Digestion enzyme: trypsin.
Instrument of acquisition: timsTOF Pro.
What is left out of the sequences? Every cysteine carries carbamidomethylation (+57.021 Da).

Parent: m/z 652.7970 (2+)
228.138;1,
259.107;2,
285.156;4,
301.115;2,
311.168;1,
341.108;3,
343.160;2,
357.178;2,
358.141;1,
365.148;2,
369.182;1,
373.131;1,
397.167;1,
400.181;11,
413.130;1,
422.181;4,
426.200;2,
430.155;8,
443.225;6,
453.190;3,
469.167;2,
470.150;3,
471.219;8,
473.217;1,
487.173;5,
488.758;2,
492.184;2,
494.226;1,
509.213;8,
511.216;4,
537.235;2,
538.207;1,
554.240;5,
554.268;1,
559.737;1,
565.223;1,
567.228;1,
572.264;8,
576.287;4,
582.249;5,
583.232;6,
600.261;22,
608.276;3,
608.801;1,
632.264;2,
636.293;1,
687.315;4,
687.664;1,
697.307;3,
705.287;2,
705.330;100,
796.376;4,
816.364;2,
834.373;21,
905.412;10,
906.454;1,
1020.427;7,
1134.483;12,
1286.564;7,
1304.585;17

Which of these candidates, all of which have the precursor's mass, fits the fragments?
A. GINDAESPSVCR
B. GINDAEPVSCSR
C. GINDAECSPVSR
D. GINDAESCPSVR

It's B: GINDAEPVSCSR. b and y ions with a match: 9 for A, 14 for B, 9 for C and 9 for D.

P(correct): 99%
Peak identities: 285.156 -> b3 | 301.115 -> int. NDA | 343.160 -> int. IND | 400.181 -> b4 | 422.181 -> y3 | 430.155 -> int. NDAE | 443.225 -> a5 | 471.219 -> b5 | 492.184 -> y4-NH3 | 509.213 -> y4 | 572.264 -> a6 | 582.249 -> b6-H2O | 583.232 -> b6-NH3 | 600.261 -> b6 | 608.276 -> y5 | 687.315 -> y6-H2O | 697.307 -> b7 | 705.330 -> y6 | 796.376 -> b8 | 816.364 -> y7-H2O | 834.373 -> y7 | 905.412 -> y8 | 1020.427 -> y9 | 1134.483 -> y10 | 1304.585 -> p